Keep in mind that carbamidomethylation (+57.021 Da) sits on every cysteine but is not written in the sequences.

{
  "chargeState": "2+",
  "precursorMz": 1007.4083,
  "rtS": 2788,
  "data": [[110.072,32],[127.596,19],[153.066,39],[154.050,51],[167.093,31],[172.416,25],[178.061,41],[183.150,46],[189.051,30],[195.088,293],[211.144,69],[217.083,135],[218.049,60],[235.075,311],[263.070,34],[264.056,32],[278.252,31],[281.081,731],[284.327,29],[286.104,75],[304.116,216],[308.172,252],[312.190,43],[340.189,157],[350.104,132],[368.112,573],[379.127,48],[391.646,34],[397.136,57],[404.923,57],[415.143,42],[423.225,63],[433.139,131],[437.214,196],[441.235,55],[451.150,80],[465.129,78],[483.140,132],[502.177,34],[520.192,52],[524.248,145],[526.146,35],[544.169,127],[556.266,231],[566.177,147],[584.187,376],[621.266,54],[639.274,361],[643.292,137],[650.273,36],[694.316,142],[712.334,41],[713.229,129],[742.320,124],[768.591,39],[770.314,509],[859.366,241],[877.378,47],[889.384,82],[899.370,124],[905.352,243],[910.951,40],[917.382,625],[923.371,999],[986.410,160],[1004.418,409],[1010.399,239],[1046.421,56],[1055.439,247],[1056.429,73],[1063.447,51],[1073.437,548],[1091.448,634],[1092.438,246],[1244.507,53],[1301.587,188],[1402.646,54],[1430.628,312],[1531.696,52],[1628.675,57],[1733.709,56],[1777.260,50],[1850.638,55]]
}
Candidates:
1) GHLESDMFSSPLETDSM[+15.9949]D, 0.99
Modified residues: oxidation on M17; Elemental formula: C82H124N20O35S2; Theoretical neutral mass: 2012.7979 Da; Precursor mass error: +2.0 ppm; Protein: Fibroblast growth factor 19 (FGF19, O95750); Protein positions: 181-198; Observed mass: 2012.802 Da; Residues the ladder does not order: G1-H2, P11-L12, M17-D18
Marked peaks:
- H immonium, 110.072
- a2, 167.093
- internal-PL-CO, 183.150
- b2, 195.088
- internal-PL, 211.144
- y2-CH4SO, 217.083
- internal-SM[+15.9949], 235.075
- y2-H2O, 263.070
- y2, 281.081
- y3-CH4SO, 304.116
- b3, 308.172
- internal-PLE, 340.189
- y3-H2O, 350.104
- y3, 368.112
- b4, 437.214
- internal-PLET, 441.235
- internal-TDSM[+15.9949], 451.150
- y4-H2O, 465.129
- y4, 483.140
- y5-CH4SO, 520.192
- b5, 524.248
- internal-PLETD, 556.266
- y5-H2O, 566.177
- y5, 584.187
- b6-H2O, 621.266
- b6, 639.274
- internal-PLETDS, 643.292
- y6, 713.229
- a7, 742.320
- b7, 770.314
- y8-CH4SO, 859.366
- a8, 889.384
- b8-H2O, 899.370
- y8-H2O, 905.352
- b8, 917.382
- y8, 923.371
- b9-H2O, 986.410
- b9, 1004.418
- y9, 1010.399
- a10, 1063.447
- b10-H2O, 1073.437
- b10, 1091.448
- y11, 1244.507
- b12, 1301.587
- b13, 1430.628

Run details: Species of origin: Homo sapiens. Fragmentation was done with HCD.